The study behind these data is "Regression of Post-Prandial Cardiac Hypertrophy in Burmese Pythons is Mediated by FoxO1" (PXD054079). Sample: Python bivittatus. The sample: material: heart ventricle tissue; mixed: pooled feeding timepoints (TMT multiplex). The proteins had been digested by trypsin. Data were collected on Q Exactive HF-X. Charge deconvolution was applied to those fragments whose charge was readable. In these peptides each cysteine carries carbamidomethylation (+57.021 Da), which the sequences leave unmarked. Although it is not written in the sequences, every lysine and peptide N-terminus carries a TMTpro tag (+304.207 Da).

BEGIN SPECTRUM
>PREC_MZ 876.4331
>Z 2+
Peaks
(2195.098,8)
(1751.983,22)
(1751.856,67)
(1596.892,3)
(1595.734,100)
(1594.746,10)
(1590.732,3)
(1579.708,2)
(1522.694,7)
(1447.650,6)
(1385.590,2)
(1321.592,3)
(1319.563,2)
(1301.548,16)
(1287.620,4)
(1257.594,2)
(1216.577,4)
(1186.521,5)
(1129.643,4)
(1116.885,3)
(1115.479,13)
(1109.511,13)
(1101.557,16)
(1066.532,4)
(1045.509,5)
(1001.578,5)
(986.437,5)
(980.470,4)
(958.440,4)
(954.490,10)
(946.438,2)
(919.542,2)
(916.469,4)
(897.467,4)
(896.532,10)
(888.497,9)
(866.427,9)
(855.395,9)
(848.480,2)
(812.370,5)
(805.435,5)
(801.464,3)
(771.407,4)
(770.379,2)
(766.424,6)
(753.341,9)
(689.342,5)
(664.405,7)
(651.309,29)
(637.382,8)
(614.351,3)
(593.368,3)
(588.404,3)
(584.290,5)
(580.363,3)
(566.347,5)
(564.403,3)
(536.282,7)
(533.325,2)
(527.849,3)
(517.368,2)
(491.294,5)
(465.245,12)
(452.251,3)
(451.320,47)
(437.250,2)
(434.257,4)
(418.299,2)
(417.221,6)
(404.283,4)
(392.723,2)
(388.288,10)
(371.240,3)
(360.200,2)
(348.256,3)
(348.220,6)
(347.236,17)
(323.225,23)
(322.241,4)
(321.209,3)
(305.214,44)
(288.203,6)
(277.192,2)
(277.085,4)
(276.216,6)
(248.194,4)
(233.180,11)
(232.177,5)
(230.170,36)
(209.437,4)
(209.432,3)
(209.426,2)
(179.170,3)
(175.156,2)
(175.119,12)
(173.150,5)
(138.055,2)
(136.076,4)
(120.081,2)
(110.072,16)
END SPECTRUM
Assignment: CADFGMEADK [99%]
Calculated monoisotopic mass: 1750.8515 Da
Share of listed intensity explained: 37%
Backbone bonds with an ion: 9 of 9
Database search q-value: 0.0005
From protein: Propionyl-CoA carboxylase beta chain, mitochondrial (PCCB, A0A9F2QA25)
Residues: 90-99
Protein's organism: Python bivittatus
Peak assignments:
m/z 120.08: Imm-F
m/z 305.21: cleaved tag
m/z 437.25: a(1)+
m/z 451.32: y(1)+
m/z 465.25: b(1)+
m/z 536.28: b(2)+
m/z 566.35: y(2)+
m/z 637.38: y(3)+
m/z 651.31: b(3)+
m/z 766.42: y(4)+
m/z 855.40: b(5)+
m/z 897.47: y(5)+
m/z 954.49: y(6)+
m/z 958.44: a(6)+
m/z 986.44: b(6)+
m/z 1101.56: y(7)+
m/z 1115.48: b(7)+
m/z 1186.52: b(8)+
m/z 1216.58: y(8)+
m/z 1287.62: y(9)+
m/z 1301.55: b(9)+
m/z 1751.86: precursor+